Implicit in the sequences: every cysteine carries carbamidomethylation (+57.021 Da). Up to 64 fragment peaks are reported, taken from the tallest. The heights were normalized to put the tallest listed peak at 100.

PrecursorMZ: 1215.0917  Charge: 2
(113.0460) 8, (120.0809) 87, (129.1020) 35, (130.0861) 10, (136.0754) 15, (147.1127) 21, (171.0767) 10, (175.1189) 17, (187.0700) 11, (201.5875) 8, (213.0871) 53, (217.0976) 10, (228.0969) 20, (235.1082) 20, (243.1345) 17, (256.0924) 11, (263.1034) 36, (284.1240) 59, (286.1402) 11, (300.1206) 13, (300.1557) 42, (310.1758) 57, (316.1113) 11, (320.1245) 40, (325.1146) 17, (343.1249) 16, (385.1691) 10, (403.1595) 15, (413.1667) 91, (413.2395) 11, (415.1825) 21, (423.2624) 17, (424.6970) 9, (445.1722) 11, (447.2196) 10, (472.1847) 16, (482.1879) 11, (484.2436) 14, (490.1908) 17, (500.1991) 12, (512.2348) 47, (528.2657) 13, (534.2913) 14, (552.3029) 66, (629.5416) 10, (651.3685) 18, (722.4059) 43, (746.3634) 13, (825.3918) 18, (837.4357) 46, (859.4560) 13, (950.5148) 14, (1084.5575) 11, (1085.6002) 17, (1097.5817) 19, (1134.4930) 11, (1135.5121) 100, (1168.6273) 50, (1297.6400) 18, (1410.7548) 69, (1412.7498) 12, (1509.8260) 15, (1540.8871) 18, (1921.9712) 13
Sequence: FDGTSPDAEVLEAFLDAVEIYK (99%)
Elemental formula: C111H165N23O38; Calculated monoisotopic mass: 2428.1686 Da; Precursor mass error: +0.1 ppm; Intensity explained: 71%; Order not shown by the fragments: F1-D2, T4-S5, P6-E9, L11-E12
Peaks accounted for: 120.0809 [imm(F)], 129.1020 [y1-H2O], 130.0861 [y1-NH3], 136.0754 [imm(Y)], 147.1127 [y1], 187.0700 [DA internal], 213.0871 [PD internal], 235.1082 [a2], 243.1345 [LE internal], 263.1034 [b2], 284.1240 [PDA internal], 286.1402 [TSP internal], 300.1206 [SPD internal], 300.1557 [AEV internal], 310.1758 [y2], 316.1113 [DAE internal], 320.1245 [b3], 403.1595 [b4-H2O], 413.1667 [PDAE internal], 413.2395 [AEVL internal], 415.1825 [DAEV internal], 423.2624 [y3], 490.1908 [b5-H2O], 512.2348 [PDAEV internal], 534.2913 [y4-H2O], 552.3029 [y4], 651.3685 [y5], 722.4059 [y6], 837.4357 [y7], 950.5148 [y8], 1097.5817 [y9], 1168.6273 [y10], 1410.7548 [y12], 1509.8260 [y13], 1921.9712 [y17]

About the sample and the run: Species listed for the study: Spodoptera frugiperda and Trichoplusia ni. Recorded for this sample: strain: Sf21; material: cells; extract: tryptic peptides, high pH reversed-phase prefractionated; method: MaxQuant Andromeda peak list, HCD FTMS. Digestion: trypsin. The software merged each recognised isotope cluster into one peak at charge 1.